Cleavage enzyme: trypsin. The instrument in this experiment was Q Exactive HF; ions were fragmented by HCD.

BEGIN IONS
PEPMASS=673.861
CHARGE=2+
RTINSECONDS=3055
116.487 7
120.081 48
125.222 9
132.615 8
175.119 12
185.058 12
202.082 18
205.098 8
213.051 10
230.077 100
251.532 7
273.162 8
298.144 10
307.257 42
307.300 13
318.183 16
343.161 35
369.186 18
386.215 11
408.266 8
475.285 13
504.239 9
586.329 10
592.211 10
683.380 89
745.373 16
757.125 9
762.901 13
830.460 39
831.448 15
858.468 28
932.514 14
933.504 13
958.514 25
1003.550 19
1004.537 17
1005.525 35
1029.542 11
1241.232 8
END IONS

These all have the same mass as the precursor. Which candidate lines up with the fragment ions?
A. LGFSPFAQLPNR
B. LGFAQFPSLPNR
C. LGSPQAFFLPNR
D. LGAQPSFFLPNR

(B)
The b and y ions that match come to 4 for A, 8 for B, 2 for C and 2 for D.

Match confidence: probable
What each peak is: {"imm. F": 120.08, "y1+": 175.12, "b3+": 318.18, "y3-NH3+": 369.19, "y3+": 386.22, "y5+": 586.33, "y6+": 683.38, "y7+": 830.46, "y8+": 958.51, "y9+": 1029.54}